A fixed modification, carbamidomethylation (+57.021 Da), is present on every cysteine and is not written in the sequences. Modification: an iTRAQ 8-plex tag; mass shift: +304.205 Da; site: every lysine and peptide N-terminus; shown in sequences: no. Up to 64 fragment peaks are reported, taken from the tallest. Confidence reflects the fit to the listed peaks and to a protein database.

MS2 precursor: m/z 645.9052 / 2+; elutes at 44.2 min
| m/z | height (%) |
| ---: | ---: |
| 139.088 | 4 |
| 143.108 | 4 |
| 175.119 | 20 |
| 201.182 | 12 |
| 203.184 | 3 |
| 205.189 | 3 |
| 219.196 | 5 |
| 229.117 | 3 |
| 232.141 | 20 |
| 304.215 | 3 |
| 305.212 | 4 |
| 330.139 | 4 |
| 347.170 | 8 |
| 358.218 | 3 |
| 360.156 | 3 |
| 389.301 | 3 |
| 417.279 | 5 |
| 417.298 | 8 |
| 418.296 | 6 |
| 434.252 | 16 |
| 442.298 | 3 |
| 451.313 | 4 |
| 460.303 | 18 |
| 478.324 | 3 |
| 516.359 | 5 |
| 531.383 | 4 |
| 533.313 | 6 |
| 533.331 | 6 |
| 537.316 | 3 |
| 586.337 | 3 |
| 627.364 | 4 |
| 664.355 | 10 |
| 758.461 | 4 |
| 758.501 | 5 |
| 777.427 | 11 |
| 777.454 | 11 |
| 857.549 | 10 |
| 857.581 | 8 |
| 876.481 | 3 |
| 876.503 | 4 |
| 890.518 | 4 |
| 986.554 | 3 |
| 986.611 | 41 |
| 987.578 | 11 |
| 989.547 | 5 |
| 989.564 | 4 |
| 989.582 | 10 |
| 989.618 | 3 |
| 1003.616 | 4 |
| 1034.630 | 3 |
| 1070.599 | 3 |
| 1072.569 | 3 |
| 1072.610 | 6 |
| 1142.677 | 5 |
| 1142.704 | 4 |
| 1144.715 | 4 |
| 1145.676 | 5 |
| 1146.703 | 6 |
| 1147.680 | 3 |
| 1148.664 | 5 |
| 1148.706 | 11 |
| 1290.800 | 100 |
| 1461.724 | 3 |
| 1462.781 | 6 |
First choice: EVMLILIR (prob. 99%)
Mods: only the fixed ones; Molecular formula: C52[13C]7H107N14[15N]O14S; Error: -6.9 ppm; Explained intensity: 17%; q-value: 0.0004; Taxon: Felis catus; Precursor neutral mass: 1289.796 Da
Marked peaks: y1 175.119, b1 434.252, b4 777.454, y7 857.549, b3 664.355, b2 533.331, y6 758.501, tag ion 305.212, b6 1003.616, b5 890.518

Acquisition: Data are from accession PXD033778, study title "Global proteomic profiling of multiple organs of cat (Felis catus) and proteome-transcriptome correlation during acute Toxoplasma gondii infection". Origin (species): Felis catus. The sample: time: 7 days post-infection. The proteins underwent trypsin digestion. Instrument used: TripleTOF 5600.